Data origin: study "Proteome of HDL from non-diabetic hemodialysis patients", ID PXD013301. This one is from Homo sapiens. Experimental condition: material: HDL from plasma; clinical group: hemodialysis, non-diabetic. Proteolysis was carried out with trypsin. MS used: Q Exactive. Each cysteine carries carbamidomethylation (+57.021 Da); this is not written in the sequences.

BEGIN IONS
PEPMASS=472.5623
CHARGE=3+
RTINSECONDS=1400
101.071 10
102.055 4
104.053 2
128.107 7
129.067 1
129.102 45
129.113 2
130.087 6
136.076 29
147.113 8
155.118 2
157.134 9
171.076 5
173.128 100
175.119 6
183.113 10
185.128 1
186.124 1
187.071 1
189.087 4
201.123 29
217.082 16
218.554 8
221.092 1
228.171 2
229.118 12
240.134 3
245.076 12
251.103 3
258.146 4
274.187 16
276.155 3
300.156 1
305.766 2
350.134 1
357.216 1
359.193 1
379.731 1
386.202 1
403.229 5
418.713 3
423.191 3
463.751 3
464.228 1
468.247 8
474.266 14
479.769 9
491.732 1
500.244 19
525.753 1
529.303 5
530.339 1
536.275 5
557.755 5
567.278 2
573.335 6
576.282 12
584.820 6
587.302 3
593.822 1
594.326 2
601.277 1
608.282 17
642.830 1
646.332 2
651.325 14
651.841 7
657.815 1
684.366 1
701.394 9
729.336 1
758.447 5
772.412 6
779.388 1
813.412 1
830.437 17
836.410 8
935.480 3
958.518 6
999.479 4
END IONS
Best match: TVTDYGKDLM(ox)EK
Conf.: 99%
Modified residues: oxidation on M10; Explained intensity: 62%; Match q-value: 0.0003; Organism: Homo sapiens; Stretches of unproven order: G6-D8
Fragment matches:
173.128: a_2
129.102: y_1-H2O
136.076: immonium Y
201.123: b_2
500.244: y_8++
608.282: y_10++
217.082: internal-TD
229.118: internal-DL
576.282: y_10-CH4SO++
183.113: b_2-H2O
468.247: y_8-CH4SO++
147.113: y_1
836.410: y_7
130.087: y_1-NH3
557.755: y_9++
536.275: y_4
258.146: y_2-H2O
999.479: y_8
189.087: internal-TD-CO
102.055: immonium E
276.155: y_2
935.480: y_8-CH4SO
587.302: y_5-CH4SO
418.713: y_7++
423.191: y_3
104.053: immonium M
359.193: y_3-CH4SO
657.815: y_11++
357.216: internal-KDL
186.124: internal-GK
221.092: internal-YG
491.732: y_8-NH3++